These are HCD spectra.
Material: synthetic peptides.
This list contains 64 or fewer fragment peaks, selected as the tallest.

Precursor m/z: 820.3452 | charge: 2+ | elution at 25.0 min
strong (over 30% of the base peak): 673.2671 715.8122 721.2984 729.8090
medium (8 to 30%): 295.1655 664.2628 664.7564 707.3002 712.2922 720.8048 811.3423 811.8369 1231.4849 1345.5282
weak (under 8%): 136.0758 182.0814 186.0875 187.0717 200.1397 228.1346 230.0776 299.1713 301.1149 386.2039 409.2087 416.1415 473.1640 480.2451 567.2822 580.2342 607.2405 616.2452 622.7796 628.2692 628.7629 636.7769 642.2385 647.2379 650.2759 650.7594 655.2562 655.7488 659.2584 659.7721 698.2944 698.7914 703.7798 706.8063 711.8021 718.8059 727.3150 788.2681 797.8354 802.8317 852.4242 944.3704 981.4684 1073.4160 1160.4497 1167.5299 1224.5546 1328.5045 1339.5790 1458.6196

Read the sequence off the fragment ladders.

The 2+ precursor ion, m/z 820.3452, has neutral mass 1638.676 Da.

y ions in order from the C-terminus, measured from water plus a proton (19.018):
y1 182.0814: +163.0636 = Y
y2 295.1655: +113.0841 = L/I
y3 409.2087: +114.0432 = N
y4 480.2451: +71.0364 = A
y5 567.2822: +87.0371 = S
y7 852.4242: +285.1420 = a gap consistent with E + R, or V + W
y8 981.4684: +129.0442 = E
y ion 1167.5299: +186.0615 = a gap consistent with W, or A + D, or E + G
y ion 1224.5546: +57.0247 = G
y ion 1339.5790: +115.0244 = D
Last y ion to MH+: 300.10 = a gap consistent with H + Y, or N + W

b ions, from the N-terminus, starting at a proton (1.007):
b ion 187.0717: +186.0644 = a gap consistent with W, or A + D, or E + G
b ion 301.1149: +114.0432 = N
b ion 416.1415: +115.0266 = D
b ion 473.1640: +57.0225 = G
b ion 788.2681: +315.1041 = a gap consistent with E + W
b ion 944.3704: +156.1023 = R
b ion 1073.4160: +129.0456 = E
b ion 1160.4497: +87.0337 = S
b ion 1231.4849: +71.0352 = A
b ion 1345.5282: +114.0433 = N
b ion 1458.6196: +113.0914 = L/I
Subtract the last b ion from the whole peptide (MH+, less water): 163.05 = Y

These steps get as far as [186.0644]NDG[186.0615]ERESANLY, leaving the gaps open. Read L as L or I.

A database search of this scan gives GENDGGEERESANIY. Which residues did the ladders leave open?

GE weighs 186.064, for the gap of 186.0644.
GE weighs 186.064, for the gap of 186.0615.
The whole peptide comes to 1638.676 Da, against 1638.676 measured.

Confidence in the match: firm
Fragment annotation:
ion	m/z
imm. Y	136.08
y1	182.08
AN internal	186.09
b2	187.07
NI-CO internal	200.14
NI internal	228.13
ND internal	230.08
y2	295.17
ANI internal	299.17
b3	301.11
SANI internal	386.20
y3	409.21
b4	416.14
b5	473.16
y4	480.25
y5	567.28
b12-H2O++	607.24
b12++	616.25
b13-H2O++	664.26
b13-NH3++	664.76
b13++	673.27
y13-NH3++	718.81
b14-H2O++	720.80
b14-NH3++	721.30
y13++	727.32
b14++	729.81
b8	788.27
parent-H2O++	811.34
parent-NH3++	811.84
y7	852.42
b9	944.37
y8	981.47
b10	1073.42
b11	1160.45
y10	1167.53
y11	1224.55
b12	1231.48
b13-NH3	1328.50
y12	1339.58
b13	1345.53
b14	1458.62